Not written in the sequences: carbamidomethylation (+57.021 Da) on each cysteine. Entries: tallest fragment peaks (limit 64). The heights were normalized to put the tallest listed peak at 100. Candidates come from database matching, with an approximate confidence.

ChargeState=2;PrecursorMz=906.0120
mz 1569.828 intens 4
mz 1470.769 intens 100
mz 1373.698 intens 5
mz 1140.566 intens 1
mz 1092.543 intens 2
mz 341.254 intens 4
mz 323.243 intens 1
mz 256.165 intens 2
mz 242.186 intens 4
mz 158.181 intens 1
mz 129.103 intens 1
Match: LKVPPAINQFTQALDR
Chance of being right: 90%
Modified residues: none
Molecular formula: C82H135N23O23
Matched intensity: 96%
Measured neutral mass: 1810.009 Da
Ions assigned: 242.186 b2 | 323.243 b3-H2O | 341.254 b3 | 1092.543 y9 | 1373.698 y12 | 1470.769 y13 | 1569.828 y14

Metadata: Sampled organism(s): Homo sapiens. Decoy RNA oligonucleotides made of tandem repeats of a splicing factor binding motif were designed to bind and inhibit RBFOX1/2, PTBP1 and SRSF1. Biotinylated decoys or a scrambled control oligonucleotide were used to pull down proteins from HEK293 nuclear extracts, in triplicate, and the bound proteins were identified by label-free proteomics. Sample details: strain: HEK293; material: nuclear extract; extract: biotinylated RNA oligonucleotide pull-down. Proteolysis: trypsin. Instrument for these spectra: Q Exactive. The peak lists were processed by MaxQuant, which moves fragments of known charge to their 1+ m/z.